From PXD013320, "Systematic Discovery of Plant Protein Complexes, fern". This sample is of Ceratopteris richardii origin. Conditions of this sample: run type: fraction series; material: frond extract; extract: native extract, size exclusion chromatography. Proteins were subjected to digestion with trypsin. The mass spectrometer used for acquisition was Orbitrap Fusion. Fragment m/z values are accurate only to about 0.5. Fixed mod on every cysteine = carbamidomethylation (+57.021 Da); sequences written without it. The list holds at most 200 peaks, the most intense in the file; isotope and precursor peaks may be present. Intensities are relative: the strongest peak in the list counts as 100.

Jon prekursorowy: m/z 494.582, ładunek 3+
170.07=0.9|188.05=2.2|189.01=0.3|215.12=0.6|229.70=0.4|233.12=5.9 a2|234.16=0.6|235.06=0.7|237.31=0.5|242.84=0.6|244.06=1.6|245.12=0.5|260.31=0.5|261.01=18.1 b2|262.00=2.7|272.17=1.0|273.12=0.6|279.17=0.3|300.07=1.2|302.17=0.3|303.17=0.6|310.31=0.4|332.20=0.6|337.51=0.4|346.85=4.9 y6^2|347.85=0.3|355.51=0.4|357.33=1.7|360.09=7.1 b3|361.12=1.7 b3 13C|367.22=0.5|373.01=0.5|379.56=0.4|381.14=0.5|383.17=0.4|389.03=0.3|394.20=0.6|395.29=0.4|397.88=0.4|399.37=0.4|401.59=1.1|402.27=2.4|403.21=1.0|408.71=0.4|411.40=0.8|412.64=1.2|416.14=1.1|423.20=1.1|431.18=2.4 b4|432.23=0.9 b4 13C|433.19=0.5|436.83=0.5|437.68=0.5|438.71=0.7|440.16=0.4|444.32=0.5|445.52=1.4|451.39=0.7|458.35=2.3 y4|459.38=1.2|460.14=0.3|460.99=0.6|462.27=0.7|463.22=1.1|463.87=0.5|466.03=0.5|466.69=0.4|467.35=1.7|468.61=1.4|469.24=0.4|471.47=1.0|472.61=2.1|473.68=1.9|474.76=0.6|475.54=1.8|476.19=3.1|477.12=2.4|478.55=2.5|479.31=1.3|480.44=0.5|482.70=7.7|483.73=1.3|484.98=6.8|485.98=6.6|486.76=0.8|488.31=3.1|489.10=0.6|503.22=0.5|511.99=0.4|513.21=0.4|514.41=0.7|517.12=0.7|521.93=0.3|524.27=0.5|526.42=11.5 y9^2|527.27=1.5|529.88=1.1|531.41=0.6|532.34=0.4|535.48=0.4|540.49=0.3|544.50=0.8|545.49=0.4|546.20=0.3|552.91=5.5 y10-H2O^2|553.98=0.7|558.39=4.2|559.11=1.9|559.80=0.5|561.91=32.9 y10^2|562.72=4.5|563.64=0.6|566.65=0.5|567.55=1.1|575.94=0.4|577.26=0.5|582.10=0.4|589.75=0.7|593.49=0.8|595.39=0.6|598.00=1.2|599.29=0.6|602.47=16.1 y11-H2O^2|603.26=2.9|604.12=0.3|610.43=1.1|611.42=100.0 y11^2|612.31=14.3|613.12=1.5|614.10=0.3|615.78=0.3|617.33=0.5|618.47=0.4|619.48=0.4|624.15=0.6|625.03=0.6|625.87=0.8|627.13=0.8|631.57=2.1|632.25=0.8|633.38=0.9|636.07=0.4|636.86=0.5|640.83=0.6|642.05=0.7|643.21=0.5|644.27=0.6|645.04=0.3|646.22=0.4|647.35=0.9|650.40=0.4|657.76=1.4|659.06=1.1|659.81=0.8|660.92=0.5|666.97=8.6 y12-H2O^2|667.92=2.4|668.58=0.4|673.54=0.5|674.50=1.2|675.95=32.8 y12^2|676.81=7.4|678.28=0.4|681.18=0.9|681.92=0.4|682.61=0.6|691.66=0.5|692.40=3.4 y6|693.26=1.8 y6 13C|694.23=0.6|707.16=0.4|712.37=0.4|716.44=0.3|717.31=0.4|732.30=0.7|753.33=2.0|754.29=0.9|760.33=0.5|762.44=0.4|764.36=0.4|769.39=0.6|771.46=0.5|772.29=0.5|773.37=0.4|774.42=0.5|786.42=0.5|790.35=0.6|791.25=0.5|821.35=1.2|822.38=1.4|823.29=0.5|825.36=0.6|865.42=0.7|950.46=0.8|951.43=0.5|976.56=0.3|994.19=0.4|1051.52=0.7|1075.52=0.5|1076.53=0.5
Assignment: MEVATEEPHTPIK
Assignment confidence: 99%
Chemical formula: C64H104N16O22S | Calculated monoisotopic mass: 1480.7232 Da | Bonds covered: 6 of 12 | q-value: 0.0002 | Protein: inorganic diphosphatase (KP509_30G003600, A0A8T2R073) | Residues: 114-126 | Protein's organism: Ceratopteris richardii | Measured neutral mass: 1480.724 Da